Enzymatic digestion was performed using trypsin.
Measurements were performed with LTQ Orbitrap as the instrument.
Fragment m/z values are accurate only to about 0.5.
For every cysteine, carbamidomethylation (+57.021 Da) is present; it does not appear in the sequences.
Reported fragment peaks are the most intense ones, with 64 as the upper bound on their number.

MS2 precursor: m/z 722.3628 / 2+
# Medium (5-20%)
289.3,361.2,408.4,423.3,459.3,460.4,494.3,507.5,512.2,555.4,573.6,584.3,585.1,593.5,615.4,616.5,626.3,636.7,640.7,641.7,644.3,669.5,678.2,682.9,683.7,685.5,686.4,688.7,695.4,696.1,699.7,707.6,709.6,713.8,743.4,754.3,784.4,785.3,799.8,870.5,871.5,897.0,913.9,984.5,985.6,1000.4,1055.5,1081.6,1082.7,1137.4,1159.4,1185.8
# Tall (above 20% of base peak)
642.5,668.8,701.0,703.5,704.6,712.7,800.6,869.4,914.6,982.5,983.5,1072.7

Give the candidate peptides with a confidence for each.
EEISANGTSFLNR(+6), probability 99%

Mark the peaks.
408.4 [y3], 555.4 [y4], 642.5 [y5], 743.4 [y6], 800.6 [y7], 914.6 [y8], 985.6 [y9], 1072.7 [y10], 1185.8 [y11], 593.5 [y11++], 459.3 [b4], 644.3 [b6], 1055.5 [y10-NH3], 512.2 [b5-H2O], 626.3 [b6-H2O], 784.4 [b8-H2O]

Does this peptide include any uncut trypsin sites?
There are none.

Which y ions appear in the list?
y3, y4, y5, y6, y7, y8, y9, y10 and y11.